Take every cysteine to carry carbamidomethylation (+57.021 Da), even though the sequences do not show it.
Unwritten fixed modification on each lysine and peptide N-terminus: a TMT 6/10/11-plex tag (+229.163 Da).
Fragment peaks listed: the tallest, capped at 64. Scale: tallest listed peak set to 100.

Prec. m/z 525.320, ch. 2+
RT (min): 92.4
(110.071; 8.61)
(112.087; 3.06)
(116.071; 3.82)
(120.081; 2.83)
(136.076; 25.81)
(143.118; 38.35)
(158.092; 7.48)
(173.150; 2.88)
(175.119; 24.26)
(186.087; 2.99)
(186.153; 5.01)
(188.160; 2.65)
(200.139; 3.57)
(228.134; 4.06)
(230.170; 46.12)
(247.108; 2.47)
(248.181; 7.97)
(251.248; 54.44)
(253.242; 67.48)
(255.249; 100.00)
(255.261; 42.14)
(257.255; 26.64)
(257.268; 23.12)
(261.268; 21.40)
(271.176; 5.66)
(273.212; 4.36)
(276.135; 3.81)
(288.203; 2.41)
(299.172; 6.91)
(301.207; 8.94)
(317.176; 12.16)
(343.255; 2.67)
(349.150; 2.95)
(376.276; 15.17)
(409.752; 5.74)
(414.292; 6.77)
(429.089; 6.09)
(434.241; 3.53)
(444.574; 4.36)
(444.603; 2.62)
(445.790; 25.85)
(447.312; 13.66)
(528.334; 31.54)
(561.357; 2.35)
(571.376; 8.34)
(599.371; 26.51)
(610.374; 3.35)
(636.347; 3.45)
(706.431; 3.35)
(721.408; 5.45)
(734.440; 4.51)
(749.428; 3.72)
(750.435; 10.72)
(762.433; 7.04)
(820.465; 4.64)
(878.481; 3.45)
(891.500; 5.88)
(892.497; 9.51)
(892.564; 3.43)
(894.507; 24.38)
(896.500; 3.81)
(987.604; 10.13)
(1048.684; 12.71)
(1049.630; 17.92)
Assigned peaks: {"175.119": "y1 +R", "288.203": "y2 +L", "636.347": "y5 +NAY", "749.428": "y6 +L", "301.207": "b1 +A", "414.292": "b2 +L", "528.334": "b3 +N", "599.371": "b4 +A", "762.433": "b5 +Y", "158.092": "y1-NH3", "271.176": "y2-NH3", "434.241": "y3-NH3", "273.212": "a1", "571.376": "a4", "734.440": "a5", "1049.630": "parent", "112.087": "imm R-NH3", "136.076": "imm Y", "230.170": "whole tag"}
Call: ALNAYLR
Reliability: 99%
Share of listed intensity explained: 28% | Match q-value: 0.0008 | Source protein: Probable D-lactate dehydrogenase, mitochondrial (A0A3Q2G332) | Protein positions: 149-155 | Neutral mass: 1048.625 Da | Order not fixed by the main ion series: none

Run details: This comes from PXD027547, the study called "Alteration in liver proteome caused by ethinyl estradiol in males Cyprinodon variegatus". The sample analysed here came from Cyprinodon variegatus. Proteolysis was carried out with trypsin. Data were collected on LTQ Orbitrap Elite.